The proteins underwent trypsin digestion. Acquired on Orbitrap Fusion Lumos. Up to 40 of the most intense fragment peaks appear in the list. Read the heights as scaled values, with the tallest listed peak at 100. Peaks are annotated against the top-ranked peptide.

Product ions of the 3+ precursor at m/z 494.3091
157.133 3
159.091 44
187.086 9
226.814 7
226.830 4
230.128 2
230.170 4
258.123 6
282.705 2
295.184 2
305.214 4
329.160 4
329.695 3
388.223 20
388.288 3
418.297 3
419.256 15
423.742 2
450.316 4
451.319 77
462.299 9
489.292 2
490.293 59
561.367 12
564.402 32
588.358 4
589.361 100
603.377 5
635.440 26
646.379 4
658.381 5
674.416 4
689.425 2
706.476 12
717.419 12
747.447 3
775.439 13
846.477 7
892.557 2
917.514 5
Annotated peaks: 451.319 [y1], 564.402 [y2], 282.705 [y2²⁺], 635.440 [y3], 706.476 [y4], 892.557 [y5], 419.256 [b1], 490.293 [b2], 589.361 [b3], 775.439 [b4], 846.477 [b5], 917.514 [b6], 462.299 [a2], 561.367 [a3], 747.447 [a4], 230.128 [int WA-CO], 258.123 [int WA], 329.160 [int WAA], 159.091 [imm. W], 305.214 [whole tag]
Shortlist:
  [+304.2071]-NAVWAAIK[+304.2071] (99%)
Chemical formula: C57[13C]14H115N13[15N]4O16; Bond coverage: 7 of 7; Observed mass: 1479.905 Da; Order not shown by the fragments: none